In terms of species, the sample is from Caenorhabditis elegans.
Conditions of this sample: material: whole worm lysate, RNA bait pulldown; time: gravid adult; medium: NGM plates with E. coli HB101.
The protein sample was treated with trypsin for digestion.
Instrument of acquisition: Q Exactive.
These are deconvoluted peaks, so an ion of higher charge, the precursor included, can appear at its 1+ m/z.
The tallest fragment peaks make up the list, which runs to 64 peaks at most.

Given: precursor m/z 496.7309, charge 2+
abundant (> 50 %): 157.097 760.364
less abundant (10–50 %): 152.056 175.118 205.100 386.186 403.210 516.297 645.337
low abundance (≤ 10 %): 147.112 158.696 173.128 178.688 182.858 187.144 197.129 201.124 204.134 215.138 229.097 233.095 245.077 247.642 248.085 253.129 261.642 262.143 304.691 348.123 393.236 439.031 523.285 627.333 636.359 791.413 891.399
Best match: TMDELPMR 0.99
Mods: none
Elemental formula: C40H69N11O14S2
Monoisotopic mass: 991.4467 Da
Precursor mass error: +0.6 ppm
Backbone bonds with an ion: 6 of 7
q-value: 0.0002
Species: Caenorhabditis elegans
Order not fixed by the main ion series: P6-M7
Peak assignments: y1 at 175.118, a2 at 205.100, b2 at 233.095, int(DE) at 245.077, b3 at 348.123, y3-17 at 386.186, y3 at 403.210, y4 at 516.297, y5-18 at 627.333, y5 at 645.337, y6 at 760.364, y7 at 891.399